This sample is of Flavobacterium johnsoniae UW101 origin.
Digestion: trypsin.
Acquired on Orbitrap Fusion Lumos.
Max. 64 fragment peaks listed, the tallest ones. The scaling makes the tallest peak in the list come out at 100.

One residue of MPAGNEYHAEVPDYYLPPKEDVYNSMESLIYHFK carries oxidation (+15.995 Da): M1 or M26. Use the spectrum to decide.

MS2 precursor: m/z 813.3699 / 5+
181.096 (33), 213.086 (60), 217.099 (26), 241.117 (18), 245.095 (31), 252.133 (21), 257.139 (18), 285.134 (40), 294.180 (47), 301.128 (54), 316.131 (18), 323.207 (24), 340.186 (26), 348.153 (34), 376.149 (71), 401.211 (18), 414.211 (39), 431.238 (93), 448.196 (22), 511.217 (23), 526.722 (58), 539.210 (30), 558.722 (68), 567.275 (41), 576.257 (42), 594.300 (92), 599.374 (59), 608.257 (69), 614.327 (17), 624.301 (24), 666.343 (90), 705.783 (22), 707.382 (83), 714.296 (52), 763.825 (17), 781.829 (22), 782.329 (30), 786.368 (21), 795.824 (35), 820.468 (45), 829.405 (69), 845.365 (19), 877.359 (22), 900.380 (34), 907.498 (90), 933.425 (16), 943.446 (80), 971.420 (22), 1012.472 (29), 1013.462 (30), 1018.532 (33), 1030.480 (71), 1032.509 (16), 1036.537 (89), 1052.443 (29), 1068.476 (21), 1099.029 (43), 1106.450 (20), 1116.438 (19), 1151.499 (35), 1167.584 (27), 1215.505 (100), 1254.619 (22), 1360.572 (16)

What is seen for b10++ at 558.722, b11++ at 608.257 and b11+ at 1215.505 fits M1 and does not fit M26. The residue carrying it is M1: M[+15.9949]PAGNEYHAEVPDYYLPPKEDVYNSMESLIYHFK.

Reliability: secure
Peak labels: 294.180 y2+, 431.238 y3+, 594.300 y4+, 707.382 y5+, 820.468 y6+, 907.498 y7+, 1036.537 y8+, 1167.584 y9+, 1254.619 y10+, 1099.029 y18++, 245.095 b2+, 316.131 b3+, 1116.438 b10+, 558.722 b10++, 1215.505 b11+, 608.257 b11++, 714.296 b13++, 795.824 b14++, 877.359 b15++, 414.211 y3-NH3+, 1018.532 y8-H2O+, 181.096 b2-CH4SO+, 252.133 b3-CH4SO+, 1052.443 b10-CH4SO+, 1151.499 b11-CH4SO+, 705.783 b13-NH3++, 217.099 a2+, 213.086 int. PD, 257.139 int. HF-CO, 285.134 int. HF, 301.128 int. YH, 323.207 int. PPK, 376.149 int. PDY, 448.196 int. YHF, 539.210 int. PDYY, 567.275 int. PPKED, 666.343 int. PPKEDV